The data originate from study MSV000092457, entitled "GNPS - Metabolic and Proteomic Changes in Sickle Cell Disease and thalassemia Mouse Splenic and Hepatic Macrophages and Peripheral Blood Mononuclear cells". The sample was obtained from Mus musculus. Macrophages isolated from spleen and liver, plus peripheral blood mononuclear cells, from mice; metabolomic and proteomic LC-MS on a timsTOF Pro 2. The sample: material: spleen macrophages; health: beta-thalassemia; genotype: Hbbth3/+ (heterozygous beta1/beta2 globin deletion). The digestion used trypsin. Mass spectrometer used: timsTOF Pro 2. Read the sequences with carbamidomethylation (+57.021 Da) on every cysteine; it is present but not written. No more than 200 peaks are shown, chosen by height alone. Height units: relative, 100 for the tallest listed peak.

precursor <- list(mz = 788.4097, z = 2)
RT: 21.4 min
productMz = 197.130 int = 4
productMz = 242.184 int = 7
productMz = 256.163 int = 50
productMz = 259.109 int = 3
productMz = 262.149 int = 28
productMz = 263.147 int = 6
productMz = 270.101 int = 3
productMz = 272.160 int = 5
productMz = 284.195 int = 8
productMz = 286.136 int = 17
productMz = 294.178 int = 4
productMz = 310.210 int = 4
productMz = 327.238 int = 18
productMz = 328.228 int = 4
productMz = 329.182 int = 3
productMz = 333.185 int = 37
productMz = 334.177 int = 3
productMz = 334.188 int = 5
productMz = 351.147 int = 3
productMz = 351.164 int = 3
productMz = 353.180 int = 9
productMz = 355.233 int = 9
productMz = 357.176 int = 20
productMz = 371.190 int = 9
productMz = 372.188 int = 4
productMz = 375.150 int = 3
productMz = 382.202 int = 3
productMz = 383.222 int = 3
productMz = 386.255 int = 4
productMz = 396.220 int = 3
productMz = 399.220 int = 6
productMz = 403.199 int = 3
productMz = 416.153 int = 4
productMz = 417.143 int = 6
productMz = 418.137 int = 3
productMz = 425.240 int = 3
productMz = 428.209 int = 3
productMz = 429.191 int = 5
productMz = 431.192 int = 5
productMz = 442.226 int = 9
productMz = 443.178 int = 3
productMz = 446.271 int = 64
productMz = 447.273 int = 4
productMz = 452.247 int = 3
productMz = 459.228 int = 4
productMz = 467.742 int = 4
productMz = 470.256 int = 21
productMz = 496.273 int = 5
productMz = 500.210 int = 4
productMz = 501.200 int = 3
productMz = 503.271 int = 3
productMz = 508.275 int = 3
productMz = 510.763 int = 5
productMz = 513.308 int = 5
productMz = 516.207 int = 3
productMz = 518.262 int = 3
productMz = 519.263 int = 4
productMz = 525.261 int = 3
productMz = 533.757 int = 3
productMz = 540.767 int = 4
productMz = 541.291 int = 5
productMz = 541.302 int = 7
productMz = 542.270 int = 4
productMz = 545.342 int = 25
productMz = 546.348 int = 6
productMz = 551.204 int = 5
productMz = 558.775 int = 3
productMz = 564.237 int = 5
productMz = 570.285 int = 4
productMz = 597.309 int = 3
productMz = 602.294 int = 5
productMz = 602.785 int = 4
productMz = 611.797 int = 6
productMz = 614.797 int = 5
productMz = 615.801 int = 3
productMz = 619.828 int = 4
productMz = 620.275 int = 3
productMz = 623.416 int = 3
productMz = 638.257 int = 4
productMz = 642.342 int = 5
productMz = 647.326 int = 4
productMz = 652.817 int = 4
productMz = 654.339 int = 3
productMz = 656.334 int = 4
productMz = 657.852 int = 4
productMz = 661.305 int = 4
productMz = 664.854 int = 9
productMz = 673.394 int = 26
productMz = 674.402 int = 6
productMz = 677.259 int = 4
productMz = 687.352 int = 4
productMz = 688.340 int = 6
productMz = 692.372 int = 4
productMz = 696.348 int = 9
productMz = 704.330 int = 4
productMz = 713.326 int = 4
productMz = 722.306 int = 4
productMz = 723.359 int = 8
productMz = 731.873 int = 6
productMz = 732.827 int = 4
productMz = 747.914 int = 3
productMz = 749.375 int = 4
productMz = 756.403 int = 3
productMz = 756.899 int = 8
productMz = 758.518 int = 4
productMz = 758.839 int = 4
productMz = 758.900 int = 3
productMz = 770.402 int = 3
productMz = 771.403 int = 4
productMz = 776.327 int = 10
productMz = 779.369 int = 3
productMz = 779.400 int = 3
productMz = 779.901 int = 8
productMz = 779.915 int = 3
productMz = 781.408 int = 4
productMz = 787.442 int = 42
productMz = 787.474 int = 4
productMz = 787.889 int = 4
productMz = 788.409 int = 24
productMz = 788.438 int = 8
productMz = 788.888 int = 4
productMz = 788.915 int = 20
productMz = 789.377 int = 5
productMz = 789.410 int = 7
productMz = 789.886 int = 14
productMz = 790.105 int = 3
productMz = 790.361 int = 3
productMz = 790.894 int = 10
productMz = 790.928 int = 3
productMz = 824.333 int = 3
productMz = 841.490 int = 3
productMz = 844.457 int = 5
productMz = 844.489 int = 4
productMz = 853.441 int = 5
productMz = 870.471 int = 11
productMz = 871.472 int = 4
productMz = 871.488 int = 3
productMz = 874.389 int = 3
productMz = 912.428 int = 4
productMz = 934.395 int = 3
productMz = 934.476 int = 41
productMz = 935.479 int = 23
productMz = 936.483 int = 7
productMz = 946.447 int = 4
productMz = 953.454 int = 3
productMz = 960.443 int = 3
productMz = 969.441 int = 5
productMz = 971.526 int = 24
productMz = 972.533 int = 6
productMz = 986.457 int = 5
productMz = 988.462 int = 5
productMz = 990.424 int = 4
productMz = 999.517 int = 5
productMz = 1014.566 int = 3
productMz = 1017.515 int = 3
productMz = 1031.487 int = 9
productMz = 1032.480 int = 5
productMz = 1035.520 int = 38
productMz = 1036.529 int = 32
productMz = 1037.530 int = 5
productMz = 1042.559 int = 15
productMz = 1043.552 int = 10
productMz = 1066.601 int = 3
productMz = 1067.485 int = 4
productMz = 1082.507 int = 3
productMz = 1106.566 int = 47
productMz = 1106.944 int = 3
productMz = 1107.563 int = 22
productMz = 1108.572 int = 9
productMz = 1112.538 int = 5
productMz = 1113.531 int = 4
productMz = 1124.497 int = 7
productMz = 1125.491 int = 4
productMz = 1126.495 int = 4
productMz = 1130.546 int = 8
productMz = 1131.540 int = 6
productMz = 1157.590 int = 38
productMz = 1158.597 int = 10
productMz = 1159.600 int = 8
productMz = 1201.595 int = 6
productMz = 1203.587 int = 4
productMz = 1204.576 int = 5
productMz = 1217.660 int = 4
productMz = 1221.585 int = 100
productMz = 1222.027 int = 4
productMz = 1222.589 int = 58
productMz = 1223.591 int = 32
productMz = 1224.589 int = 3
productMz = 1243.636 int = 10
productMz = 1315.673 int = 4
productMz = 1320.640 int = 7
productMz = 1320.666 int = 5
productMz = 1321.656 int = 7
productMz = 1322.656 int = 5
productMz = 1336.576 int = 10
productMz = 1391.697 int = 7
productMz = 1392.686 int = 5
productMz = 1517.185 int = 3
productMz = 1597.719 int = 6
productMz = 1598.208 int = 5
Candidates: {"LAAVDATM(+15.99)NQVLASR": 0.99}
Formula: C65H114N20O23S
Theoretical neutral mass: 1574.8086 Da
Share of listed intensity explained: 62%
Bond coverage: 12 of 14
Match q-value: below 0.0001
Protein's organism: Mus musculus
Peak annotations: 1221.585: y11, 446.271: y4, 1222.589: y11 13C, 256.163: b3, 1106.566: y10, 934.476: y8, 1157.590: y11-CH4SO, 1035.520: y9, 333.185: y3, 1223.591: y11 13C2, 1036.529: y9 13C, 262.149: y2, 673.394: y6, 545.342: y5, 788.409: p(2+), 971.526: y9-CH4SO, 935.479: y8 13C, 1107.563: y10 13C, 470.256: b5, 788.915: p(2+) 13C, 357.176: int AAVD, 327.238: a4, 1042.559: y10-CH4SO, 870.471: y8-CH4SO, 1243.636: b12, 1158.597: y11-CH4SO 13C, 696.348: y13(2+), 1031.487: b10, 1108.572: y10 13C2, 355.233: b4, 779.901: p-NH3(2+), 284.195: int VLA, 723.359: y14-NH3(2+), 1159.600: y11-CH4SO 13C2, 1130.546: b11, 541.302: b6, 936.483: y8 13C2, 1391.697: y13, 789.410: p(2+) 13C2, 546.348: y5 13C, 1131.540: b11 13C, 731.873: y14(2+), 972.533: y9-CH4SO 13C, 674.402: y6 13C, 1320.666: y12, 1037.530: y9 13C2, 272.160: int LAS, 334.188: y3 13C, 1204.576: y11-NH3, 642.342: b7, 1112.538: b11-H2O, 602.294: y11-H2O(2+), 467.742: y8(2+), 602.785: y11-NH3(2+), 447.273: y4 13C, 871.472: y8-CH4SO 13C, 459.228: y8-NH3(2+), 687.352: y13-H2O(2+), 1203.587: y11-H2O, 518.262: y9(2+), 770.402: y7-NH3, 1017.515: y9-H2O, 452.247: b5-H2O, 1224.589: y11 13C3, 779.400: p-H2O(2+)